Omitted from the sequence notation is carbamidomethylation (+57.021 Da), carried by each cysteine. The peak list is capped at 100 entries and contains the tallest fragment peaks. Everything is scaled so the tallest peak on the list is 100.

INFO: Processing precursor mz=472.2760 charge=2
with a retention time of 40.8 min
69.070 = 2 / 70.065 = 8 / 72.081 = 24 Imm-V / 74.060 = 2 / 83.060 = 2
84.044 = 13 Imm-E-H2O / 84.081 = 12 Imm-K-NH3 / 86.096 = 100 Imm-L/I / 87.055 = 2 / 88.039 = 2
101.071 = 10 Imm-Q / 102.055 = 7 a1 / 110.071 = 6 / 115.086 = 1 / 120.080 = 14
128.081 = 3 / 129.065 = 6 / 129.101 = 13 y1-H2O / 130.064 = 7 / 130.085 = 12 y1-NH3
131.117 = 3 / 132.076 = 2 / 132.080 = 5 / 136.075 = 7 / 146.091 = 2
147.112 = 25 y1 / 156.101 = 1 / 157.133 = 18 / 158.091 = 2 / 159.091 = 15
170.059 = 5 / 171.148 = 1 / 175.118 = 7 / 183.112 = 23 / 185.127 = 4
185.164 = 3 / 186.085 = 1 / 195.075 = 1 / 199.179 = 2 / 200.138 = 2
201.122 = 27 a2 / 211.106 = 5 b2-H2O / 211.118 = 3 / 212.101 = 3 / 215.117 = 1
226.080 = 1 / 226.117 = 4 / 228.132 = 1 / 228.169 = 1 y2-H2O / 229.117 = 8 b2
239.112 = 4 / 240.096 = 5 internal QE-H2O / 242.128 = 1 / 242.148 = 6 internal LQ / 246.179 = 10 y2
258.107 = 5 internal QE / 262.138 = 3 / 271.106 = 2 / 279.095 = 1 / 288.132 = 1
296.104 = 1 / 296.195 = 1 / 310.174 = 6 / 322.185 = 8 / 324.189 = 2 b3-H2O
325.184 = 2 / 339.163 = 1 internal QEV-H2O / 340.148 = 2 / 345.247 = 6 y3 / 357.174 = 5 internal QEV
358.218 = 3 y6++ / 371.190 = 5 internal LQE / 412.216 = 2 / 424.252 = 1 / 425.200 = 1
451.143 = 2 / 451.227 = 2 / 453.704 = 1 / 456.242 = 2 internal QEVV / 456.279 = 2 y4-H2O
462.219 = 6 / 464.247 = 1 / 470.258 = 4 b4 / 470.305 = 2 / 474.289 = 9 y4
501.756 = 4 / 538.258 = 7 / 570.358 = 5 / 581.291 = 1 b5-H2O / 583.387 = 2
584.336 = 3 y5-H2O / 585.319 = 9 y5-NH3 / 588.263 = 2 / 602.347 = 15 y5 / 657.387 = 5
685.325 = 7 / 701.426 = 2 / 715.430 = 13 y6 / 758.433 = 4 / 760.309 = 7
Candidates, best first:
* EVLQEVVK (tentative, 50%)
* EVIQEVVK (tentative, 50%)
Leucine and isoleucine cannot be told apart here.

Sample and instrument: This one is from Sparus aurata. Experimental condition: material: skin mucus; treatment: hypoxia. enzyme=trypsin. Data acquired on Q Exactive.